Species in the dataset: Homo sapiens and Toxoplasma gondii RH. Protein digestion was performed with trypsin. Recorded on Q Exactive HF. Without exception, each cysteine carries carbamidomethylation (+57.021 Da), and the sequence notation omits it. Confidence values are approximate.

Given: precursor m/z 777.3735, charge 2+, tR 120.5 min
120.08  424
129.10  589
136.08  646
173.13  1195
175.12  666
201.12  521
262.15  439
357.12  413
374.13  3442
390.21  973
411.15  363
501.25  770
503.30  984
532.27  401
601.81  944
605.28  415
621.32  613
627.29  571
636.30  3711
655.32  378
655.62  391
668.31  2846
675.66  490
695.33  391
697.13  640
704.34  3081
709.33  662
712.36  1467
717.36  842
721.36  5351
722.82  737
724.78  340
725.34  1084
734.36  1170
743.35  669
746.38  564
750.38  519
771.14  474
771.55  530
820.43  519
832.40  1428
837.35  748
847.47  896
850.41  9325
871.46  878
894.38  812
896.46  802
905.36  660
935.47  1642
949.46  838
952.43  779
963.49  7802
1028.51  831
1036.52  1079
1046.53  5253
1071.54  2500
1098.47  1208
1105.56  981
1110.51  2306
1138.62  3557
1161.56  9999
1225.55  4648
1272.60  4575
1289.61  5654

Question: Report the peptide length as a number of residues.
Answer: Length: 12 residues.

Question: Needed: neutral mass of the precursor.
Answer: 1552.732 Da, i.e. (m/z − 1.00728) × 2.

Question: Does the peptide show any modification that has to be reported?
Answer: Yes, the peptide bears oxidation on M5 and dioxidation on W8.

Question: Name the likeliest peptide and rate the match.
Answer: TVQDM(+15.99)LEW(+31.99)LQSR
Est. probability: 90%

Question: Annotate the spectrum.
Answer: 175.12 = y1, 262.15 = y2, 390.21 = y3, 503.30 = y4, 721.36 = y5, 850.41 = y6, 963.49 = y7, 1225.55 = y9, 201.12 = b2, 832.40 = y6-H2O, 1046.53 = y8-CH4SO, 1161.56 = y9-CH4SO, 1289.61 = y10-CH4SO, 668.31 = y10-H2O 2+, 173.13 = a2

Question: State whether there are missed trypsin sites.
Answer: Zero.

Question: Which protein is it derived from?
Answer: protein disulfide-isomerase (BN1205_064730, B9PM19, Toxoplasma gondii), residues 580 to 591.